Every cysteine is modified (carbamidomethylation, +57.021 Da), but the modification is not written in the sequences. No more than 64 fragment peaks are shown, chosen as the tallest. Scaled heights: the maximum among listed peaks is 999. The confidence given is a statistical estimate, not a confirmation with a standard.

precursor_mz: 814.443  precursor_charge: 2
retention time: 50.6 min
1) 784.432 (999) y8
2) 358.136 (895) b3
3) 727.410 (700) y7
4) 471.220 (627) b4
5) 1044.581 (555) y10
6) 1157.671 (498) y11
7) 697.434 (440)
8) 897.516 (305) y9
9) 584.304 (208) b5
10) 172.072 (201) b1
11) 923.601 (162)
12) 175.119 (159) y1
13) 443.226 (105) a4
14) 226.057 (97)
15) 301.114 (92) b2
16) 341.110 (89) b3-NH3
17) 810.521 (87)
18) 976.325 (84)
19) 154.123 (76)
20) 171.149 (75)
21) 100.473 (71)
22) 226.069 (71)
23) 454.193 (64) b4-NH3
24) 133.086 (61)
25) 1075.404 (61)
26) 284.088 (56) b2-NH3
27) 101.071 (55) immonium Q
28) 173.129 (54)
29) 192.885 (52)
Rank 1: [Carbamyl]-QEGIIFIGPPSSAIR (90%)
Calculated mass: 1626.8730 Da; Bonds covered: 9 of 14; Protein's organism: Mus musculus; Stretches of unproven order: P9-I14

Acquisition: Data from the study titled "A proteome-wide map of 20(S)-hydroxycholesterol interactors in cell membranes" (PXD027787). This one is from Mus musculus. The sample: strain: NIH3T3; material: cell lysate; extract: biotinylated 20(S)-hydroxycholesterol probe pulldown. Proteins were proteolysed with trypsin. MS/MS fragmentation: HCD.